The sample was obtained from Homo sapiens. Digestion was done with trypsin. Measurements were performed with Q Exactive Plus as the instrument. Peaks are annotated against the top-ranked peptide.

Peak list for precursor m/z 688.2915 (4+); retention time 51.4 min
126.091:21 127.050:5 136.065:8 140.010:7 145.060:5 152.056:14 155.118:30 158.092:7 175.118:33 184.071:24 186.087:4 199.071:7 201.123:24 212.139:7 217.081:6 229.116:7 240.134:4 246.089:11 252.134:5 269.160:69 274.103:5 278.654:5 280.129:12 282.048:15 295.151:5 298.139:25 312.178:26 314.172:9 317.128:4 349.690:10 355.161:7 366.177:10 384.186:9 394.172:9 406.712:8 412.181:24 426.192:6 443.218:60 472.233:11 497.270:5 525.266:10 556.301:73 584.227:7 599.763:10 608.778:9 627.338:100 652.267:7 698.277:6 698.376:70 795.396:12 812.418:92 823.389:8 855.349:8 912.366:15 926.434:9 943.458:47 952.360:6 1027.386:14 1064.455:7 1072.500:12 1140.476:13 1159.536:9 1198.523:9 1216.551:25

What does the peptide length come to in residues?
26 residues long.

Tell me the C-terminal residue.
Arginine, symbol R.

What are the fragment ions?
175.118	y1
312.178	y2
443.218	y3
556.301	y4
278.654	y4++
627.338	y5
314.172	y5++
698.376	y6
349.690	y6++
812.418	y7
406.712	y7++
943.458	y8
472.233	y8++
1072.500	y9
1159.536	y10
1216.551	y11
608.778	y11++
1064.455	y20++
282.048	b3
158.092	y1-NH3
295.151	y2-NH3
426.192	y3-NH3
795.396	y7-NH3
926.434	y8-NH3
184.071	b3-H3PO4
412.181	b5-H3PO4
525.266	b6-H3PO4
127.050	internal GS-H2O
145.060	internal GS
186.087	internal NA
199.071	internal SE-H2O
201.123	internal LD-CO
217.081	internal SE
229.116	internal LD
246.089	internal MN
274.103	internal GSE
317.128	internal MNA

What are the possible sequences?
* GGS(+79.97)LDINDGHC(+57.02)GTGLGSEMNAALMHR (almost certain)

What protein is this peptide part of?
GRB2-related adapter protein 2 (GRAP2, O75791), residues 234 to 259.

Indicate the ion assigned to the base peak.
The m/z 627.338 peak is y5, meaning the last 5 residues (ALMHR), charge 1+.

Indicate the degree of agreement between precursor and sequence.
-1.4 ppm, based on a calculated m/z of 688.2925.

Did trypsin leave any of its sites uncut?
None.